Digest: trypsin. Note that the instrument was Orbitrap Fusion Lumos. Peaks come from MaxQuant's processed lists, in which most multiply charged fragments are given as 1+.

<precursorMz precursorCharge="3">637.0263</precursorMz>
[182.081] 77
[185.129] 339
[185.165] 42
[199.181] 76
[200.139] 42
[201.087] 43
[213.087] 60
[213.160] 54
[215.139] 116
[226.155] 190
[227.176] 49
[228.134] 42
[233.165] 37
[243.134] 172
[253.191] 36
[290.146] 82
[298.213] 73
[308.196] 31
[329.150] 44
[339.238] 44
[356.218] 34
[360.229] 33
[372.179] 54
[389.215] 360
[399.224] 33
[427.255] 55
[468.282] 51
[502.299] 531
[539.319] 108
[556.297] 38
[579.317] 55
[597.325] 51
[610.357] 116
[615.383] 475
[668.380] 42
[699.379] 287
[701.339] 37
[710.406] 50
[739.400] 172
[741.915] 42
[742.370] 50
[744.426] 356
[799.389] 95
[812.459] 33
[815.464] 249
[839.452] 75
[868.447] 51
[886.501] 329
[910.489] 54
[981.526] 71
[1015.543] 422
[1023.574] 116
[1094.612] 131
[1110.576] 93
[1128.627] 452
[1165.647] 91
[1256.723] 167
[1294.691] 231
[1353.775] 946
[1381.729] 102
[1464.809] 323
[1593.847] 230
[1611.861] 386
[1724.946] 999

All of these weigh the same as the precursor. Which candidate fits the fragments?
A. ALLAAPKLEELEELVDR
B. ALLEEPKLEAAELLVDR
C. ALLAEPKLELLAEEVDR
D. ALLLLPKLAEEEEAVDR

Option B. How many b and y ions does each candidate match? 7 for A, 23 for B, 6 for C and 6 for D.

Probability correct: 0.99
Assignments: 1724.946 is y15, 1353.775 is y12, 502.299 is y4, 615.383 is y5, 1128.627 is y10, 1015.543 is y9, 1611.861 is y14, 389.215 is y3, 744.426 is y6, 185.129 is b2, 886.501 is y8, 1464.809 is y13-H2O, 815.464 is y7, 1294.691 is b12, 1593.847 is y14-H2O, 226.155 is int PK, 243.134 is int LE, 1256.723 is y11, 1094.612 is b10, 215.139 is int LE-CO, 610.357 is int PKLEAA, 1023.574 is b9, 539.319 is int PKLEA, 1165.647 is b11, 290.146 is y2, 199.181 is int LL-CO, 298.213 is b3, 427.255 is b4, 372.179 is int LEE, 213.160 is int LV, 468.282 is int EPKL, 227.176 is int LL, 339.238 is int PKL, 201.087 is int EA, 668.380 is y12-H2O²⁺, 185.165 is int LV-CO, 741.915 is y13²⁺, 556.297 is b5, 356.218 is int LLE, 308.196 is y5²⁺